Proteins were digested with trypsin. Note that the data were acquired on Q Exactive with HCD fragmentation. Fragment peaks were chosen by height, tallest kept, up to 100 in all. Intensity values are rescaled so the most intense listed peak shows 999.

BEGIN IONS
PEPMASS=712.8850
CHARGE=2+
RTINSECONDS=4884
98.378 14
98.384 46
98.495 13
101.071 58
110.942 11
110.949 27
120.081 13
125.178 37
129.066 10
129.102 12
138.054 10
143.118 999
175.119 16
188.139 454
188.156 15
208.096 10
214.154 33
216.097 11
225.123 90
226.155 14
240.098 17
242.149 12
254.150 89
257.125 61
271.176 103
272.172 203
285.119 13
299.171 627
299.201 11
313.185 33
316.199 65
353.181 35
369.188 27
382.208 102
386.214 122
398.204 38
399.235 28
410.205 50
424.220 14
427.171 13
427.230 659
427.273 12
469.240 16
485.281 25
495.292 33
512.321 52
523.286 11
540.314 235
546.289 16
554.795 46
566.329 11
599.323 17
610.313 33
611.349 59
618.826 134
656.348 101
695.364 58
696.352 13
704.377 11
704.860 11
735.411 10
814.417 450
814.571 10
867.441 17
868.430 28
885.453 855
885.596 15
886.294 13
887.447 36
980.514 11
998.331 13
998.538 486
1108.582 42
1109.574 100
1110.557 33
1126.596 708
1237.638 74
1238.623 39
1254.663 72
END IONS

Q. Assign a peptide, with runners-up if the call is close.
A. [Carbamidomethyl]-LQQIATGGNVNPR
Estimated confidence: high, 85%

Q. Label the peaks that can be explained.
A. 101.071 [imm. Q] | 143.118 [a1] | 175.119 [y1] | 214.154 [internal QI-CO] | 216.097 [internal TGG] | 242.149 [internal QI] | 257.125 [internal QQ] | 271.176 [a2] | 272.172 [y2] | 299.171 [b2] | 313.185 [internal QIA] | 369.188 [y3-NH3] | 386.214 [y3] | 399.235 [a3] | 410.205 [b3-NH3] | 427.230 [b3] | 485.281 [y4] | 512.321 [a4] | 523.286 [b4-NH3] | 540.314 [b4] | 554.795 [y11-H2O(2+)] | 599.323 [y5] | 611.349 [b5] | 618.826 [y12-H2O(2+)] | 656.348 [y6] | 704.377 [precursor-NH3(2+)] | 814.417 [y8] | 867.441 [y9-H2O] | 868.430 [y9-NH3] | 885.453 [y9] | 998.538 [y10] | 1108.582 [y11-H2O] | 1109.574 [y11-NH3] | 1126.596 [y11] | 1237.638 [y12-NH3] | 1254.663 [y12]

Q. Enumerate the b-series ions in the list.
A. b2, b3, b4 and b5.

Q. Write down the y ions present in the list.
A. y1, y2, y3, y4, y5, y6, y8, y9, y10, y11 and y12.

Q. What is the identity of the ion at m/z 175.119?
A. m/z 175.119 is labelled y1, which refers to the last residue (R), charge 1+.

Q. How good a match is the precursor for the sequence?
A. Calculated m/z: 712.8839; error: +1.6 ppm.